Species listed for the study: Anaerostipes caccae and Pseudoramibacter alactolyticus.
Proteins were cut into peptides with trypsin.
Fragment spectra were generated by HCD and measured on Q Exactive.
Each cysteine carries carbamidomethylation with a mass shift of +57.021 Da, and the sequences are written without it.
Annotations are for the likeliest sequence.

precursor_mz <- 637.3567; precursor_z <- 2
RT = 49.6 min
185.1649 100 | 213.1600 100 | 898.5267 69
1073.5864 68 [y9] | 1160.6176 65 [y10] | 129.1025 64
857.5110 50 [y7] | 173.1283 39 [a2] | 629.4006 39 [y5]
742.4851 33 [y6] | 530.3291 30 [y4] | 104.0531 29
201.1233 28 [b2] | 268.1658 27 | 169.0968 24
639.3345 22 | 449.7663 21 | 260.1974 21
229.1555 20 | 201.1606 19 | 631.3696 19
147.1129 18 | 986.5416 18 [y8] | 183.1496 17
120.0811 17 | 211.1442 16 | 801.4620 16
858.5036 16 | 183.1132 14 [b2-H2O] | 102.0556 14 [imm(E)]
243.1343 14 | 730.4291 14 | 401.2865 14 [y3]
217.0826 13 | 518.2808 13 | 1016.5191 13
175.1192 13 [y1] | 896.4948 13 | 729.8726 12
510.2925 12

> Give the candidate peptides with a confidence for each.
ISSEDLVELIR
Chance of being right: 0.99
Other candidates: none

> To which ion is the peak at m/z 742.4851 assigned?
At m/z 742.4851 the ion is y6, which denotes the last 6 residues (LVELIR), charge 1+.

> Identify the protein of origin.
S-adenosylmethionine synthase (metK, B0MHW8, Anaerostipes caccae), residues 343 to 353.

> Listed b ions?
b2.

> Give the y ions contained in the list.
y1, y3, y4, y5, y6, y7, y8, y9 and y10.